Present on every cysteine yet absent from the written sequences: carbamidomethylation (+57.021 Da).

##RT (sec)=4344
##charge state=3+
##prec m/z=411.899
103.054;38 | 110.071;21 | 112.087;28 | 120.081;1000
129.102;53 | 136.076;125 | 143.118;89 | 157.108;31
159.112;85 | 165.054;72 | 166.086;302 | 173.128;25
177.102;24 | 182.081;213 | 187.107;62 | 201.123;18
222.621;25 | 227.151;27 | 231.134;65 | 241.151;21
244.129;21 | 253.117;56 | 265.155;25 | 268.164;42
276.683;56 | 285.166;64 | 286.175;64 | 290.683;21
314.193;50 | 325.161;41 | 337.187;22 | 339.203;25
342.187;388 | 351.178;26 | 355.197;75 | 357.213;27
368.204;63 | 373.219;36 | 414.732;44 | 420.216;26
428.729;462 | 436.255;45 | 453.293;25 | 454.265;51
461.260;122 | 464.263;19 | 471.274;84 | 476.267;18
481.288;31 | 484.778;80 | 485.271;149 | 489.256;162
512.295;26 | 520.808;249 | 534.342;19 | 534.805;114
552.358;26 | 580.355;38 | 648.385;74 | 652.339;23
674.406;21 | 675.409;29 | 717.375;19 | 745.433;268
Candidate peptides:
1. RQGFPNRIVF (high)
Molecular formula: C57H88N18O13
Calculated mass: 1232.6778 Da
Matched intensity: 62%
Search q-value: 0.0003
Cleavage: one end was not made by the enzyme
Order not fixed by the main ion series: R1-Q2
Fragment matches:
* 112.087 = R-NH3 immonium
* 120.081 = F immonium
* 166.086 = y_1
* 265.155 = y_2
* 285.166 = b_2
* 314.193 = a_3
* 325.161 = b_3-NH3
* 342.187 = b_3
* 368.204 = int PNR
* 373.219 = y_6^2
* 420.216 = b_7-NH3^2
* 428.729 = b_7^2
* 461.260 = a_4
* 476.267 = b_8-H2O^2
* 481.288 = int PNRI
* 485.271 = b_8^2
* 489.256 = b_4
* 534.342 = y_4
* 534.805 = b_9^2
* 580.355 = int PNRIV
* 648.385 = y_5
* 745.433 = y_6

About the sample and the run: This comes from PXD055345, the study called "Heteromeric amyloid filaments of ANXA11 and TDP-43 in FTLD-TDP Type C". The specimen is from Homo sapiens. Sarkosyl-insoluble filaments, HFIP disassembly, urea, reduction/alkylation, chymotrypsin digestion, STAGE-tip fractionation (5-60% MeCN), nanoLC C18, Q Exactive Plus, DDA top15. The sample: material: prefrontal cortex, sarkosyl-insoluble filament extract; clinical group: FTLD-TDP type C; extract: sarkosyl-insoluble, chymotrypsin digest; fraction: 2. Cleavage enzyme: chymotrypsin. The fragmentation method was HCD, and the measurements were made on Q Exactive Plus.